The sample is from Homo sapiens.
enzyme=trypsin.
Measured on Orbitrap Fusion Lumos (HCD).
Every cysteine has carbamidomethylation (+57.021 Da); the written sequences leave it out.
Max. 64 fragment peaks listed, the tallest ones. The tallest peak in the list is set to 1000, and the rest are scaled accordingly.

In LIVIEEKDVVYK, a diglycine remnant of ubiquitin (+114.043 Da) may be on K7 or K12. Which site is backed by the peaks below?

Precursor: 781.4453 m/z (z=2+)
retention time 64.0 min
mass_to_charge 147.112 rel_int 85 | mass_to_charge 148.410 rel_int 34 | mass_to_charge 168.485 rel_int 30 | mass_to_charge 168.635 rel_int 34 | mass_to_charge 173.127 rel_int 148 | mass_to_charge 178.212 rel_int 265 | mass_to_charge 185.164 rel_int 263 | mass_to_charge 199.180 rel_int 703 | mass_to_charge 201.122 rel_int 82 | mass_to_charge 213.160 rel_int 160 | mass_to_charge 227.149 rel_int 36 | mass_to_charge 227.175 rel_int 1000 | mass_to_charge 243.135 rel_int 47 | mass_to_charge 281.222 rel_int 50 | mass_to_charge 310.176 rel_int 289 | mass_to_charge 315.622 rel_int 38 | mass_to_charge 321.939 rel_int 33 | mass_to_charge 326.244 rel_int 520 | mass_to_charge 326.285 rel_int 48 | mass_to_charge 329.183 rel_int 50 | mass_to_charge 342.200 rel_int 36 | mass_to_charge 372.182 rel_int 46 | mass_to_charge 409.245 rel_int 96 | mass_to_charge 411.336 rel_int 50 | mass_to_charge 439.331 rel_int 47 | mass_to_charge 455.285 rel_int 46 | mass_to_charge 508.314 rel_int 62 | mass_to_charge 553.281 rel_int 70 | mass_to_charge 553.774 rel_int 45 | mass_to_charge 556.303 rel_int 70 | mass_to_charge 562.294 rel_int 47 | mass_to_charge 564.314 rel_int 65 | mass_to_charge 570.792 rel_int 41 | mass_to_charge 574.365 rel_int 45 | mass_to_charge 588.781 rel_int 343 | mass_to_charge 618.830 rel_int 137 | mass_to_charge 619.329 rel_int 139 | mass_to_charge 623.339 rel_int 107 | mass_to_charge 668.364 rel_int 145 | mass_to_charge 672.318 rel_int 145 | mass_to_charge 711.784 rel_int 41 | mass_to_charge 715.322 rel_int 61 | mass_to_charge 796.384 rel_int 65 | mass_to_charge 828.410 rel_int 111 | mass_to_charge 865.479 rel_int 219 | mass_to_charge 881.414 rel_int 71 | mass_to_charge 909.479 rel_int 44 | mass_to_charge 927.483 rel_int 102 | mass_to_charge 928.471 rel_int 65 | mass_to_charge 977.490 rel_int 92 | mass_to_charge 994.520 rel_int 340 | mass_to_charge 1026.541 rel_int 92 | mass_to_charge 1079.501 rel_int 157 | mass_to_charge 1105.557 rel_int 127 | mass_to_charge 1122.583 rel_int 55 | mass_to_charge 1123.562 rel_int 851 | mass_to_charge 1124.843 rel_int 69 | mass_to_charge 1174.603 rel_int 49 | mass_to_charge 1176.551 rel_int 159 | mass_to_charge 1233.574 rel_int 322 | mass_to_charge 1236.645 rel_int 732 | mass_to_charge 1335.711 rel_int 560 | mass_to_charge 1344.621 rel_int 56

K7 fits y2 at 310.176, y3 at 409.245 and y5 at 623.339; the alternative, K12, fails to. The answer is K7, corresponding to LIVIEEK[+114.0429]DVVYK.

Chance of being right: 0.99
Ion assignments: 147.112: y1, 185.164: internal IV-28, 199.180: a2, 213.160: internal IV, 227.175: b2, 243.135: internal IE, 310.176: y2, 326.244: b3, 342.200: internal VIE, 409.245: y3, 411.336: a4, 439.331: b4, 455.285: internal IVIE, 508.314: y4, 553.281: y8-18^2+, 553.774: y8-17^2+, 618.830: y9^2+, 619.329: y9^2+ iso1, 623.339: y5, 668.364: y10^2+, 865.479: y6, 977.490: y7-17, 994.520: y7, 1105.557: y8-18, 1123.562: y8, 1236.645: y9, 1335.711: y10